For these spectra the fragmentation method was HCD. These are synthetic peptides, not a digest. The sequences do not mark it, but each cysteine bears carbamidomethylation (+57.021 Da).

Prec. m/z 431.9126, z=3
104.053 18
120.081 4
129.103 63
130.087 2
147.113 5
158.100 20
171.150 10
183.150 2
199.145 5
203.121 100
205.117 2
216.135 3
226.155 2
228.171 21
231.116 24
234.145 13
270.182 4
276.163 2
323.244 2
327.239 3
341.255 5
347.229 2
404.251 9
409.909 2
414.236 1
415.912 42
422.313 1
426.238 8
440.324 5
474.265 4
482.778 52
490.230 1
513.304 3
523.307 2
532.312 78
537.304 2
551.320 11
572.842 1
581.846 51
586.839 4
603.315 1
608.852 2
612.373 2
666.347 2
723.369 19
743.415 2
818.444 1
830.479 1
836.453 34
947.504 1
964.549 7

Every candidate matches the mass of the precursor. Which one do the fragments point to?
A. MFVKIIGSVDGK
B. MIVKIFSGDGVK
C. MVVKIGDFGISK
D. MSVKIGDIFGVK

The peptide is MVVKIGDFGISK (C).

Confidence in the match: 99%
Peaks accounted for:
- M immonium, 104.053
- F immonium, 120.081
- y1-H2O, 129.103
- y1-NH3, 130.087
- y1, 147.113
- VV-CO internal, 171.150
- VV internal, 199.145
- a2, 203.121
- y2-H2O, 216.135
- VK internal, 228.171
- b2, 231.116
- y2, 234.145
- y5++, 276.163
- VVK internal, 327.239
- VKI internal, 341.255
- y3, 347.229
- y4, 404.251
- KIGD internal, 414.236
- parent-NH3+++, 426.238
- VVKI internal, 440.324
- y9-NH3++, 474.265
- y9++, 482.778
- y10-H2O++, 523.307
- y10++, 532.312
- y5, 551.320
- y11-H2O++, 572.842
- y11++, 581.846
- y6, 666.347
- y7, 723.369
- b7, 743.415
- y8-H2O, 818.444
- y8, 836.453
- b9, 947.504
- y9, 964.549